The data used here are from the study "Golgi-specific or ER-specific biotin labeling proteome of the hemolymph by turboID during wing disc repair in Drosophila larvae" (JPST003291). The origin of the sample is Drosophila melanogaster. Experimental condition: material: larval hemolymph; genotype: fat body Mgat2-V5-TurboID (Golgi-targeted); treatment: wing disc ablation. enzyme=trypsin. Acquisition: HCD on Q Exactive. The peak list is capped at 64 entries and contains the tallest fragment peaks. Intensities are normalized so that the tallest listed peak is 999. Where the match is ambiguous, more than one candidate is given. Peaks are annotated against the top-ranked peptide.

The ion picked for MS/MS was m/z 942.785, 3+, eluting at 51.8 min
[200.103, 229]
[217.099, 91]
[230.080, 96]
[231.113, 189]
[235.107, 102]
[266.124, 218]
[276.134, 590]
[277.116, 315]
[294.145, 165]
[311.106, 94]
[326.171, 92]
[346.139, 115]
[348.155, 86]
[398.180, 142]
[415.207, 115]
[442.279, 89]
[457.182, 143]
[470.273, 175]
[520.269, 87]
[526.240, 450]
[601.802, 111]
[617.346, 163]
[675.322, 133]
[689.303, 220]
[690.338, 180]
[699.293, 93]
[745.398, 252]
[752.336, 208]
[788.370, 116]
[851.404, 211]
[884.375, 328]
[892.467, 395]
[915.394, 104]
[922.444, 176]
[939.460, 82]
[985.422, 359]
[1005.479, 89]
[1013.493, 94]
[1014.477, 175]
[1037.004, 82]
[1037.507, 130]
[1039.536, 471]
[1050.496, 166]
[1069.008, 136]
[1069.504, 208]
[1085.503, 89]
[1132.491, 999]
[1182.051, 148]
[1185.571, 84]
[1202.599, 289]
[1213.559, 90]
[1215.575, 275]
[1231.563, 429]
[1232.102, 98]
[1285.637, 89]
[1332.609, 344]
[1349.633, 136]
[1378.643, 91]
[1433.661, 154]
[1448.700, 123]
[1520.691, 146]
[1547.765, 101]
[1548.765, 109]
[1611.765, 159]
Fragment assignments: 294.145 is y2 +QF, 1215.575 is y10, 1378.643 is y11 +Y, 470.273 is b5, 617.346 is b6 +F, 745.398 is b7 +Q, 892.467 is b8 +F, 1039.536 is b9 +F, 520.269 is b9++, 1202.599 is b10 +Y, 601.802 is b10++, 1349.633 is b11 +M(ox), 675.322 is b11++, 1448.700 is b12 +V, 1611.765 is b13 +Y, 1069.008 is b17++, 1182.051 is b19++ +PE, 276.134 is y2-H2O, 277.116 is y2-NH3, 348.155 is y3-NH3, 1185.571 is b10-NH3, 1285.637 is b11-CH4SO, 1332.609 is b11-NH3, 1547.765 is b13-CH4SO, 442.279 is a5, 326.171 is internal PEV, 398.180 is internal PYH, 526.240 is internal PYHQ, 752.336 is internal PYHQPE, 1069.504 is b17++ 13C, 1548.765 is b13-CH4SO 13C
Top hit: KGGQVFQFFYM(ox)VYPYHQPEVAQF, near certain
PTMs: oxidation on M11
Backbone bonds with an ion: 12 of 22
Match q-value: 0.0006
Protein: Larval serum protein 2 (Lsp2, Q24388)
Position in protein: 620-642
Protein's organism: Drosophila melanogaster
Cleavage: one end was not made by the enzyme